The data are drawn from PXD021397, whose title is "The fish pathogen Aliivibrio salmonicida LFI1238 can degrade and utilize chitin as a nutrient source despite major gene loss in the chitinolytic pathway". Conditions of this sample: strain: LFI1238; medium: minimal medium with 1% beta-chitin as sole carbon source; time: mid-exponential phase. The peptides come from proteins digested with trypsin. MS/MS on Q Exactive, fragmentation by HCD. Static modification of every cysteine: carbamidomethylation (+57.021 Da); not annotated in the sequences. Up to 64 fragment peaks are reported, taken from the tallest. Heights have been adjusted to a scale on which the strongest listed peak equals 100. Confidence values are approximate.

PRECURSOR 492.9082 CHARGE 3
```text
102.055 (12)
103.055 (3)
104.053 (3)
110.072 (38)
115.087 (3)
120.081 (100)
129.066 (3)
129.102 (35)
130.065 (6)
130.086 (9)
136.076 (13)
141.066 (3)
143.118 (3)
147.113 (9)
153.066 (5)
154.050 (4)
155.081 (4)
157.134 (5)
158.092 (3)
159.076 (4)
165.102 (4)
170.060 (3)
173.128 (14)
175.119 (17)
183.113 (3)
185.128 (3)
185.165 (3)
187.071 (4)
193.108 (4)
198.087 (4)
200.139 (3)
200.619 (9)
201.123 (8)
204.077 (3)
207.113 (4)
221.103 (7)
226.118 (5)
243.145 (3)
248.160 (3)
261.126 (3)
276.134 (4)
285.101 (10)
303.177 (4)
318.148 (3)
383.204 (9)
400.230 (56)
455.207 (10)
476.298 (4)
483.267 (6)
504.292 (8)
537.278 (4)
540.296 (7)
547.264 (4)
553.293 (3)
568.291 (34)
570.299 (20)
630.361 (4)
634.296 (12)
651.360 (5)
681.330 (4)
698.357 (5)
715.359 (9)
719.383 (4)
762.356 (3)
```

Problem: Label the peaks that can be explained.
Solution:
m/z 175.119: y1 +R
m/z 303.177: y3 +GA
m/z 400.230: y4 +P
m/z 200.619: y4²⁺
m/z 547.264: y5 +M[Oxidation]
m/z 634.296: y6 +S
m/z 762.356: y7 +Q
m/z 285.101: b2 +HM[Oxidation]
m/z 455.207: b4 +LG
m/z 568.291: b5 +L
m/z 715.359: b6 +F
m/z 158.092: y1-NH3
m/z 383.204: y4-NH3
m/z 483.267: y5-CH4SO
m/z 570.299: y6-CH4SO
m/z 698.357: y7-CH4SO
m/z 221.103: b2-CH4SO
m/z 504.292: b5-CH4SO
m/z 651.360: b6-CH4SO
m/z 540.296: a5
m/z 129.066: internal GA
m/z 155.081: internal PG
m/z 226.118: internal PGA
m/z 261.126: internal M[Oxidation]L
m/z 276.134: internal FQ
m/z 318.148: internal M[Oxidation]LG
m/z 104.053: imm M
m/z 110.072: imm H
m/z 120.081: imm F

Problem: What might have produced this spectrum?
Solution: HM[Oxidation]LGLFQSM[Oxidation]PGAR (0.99)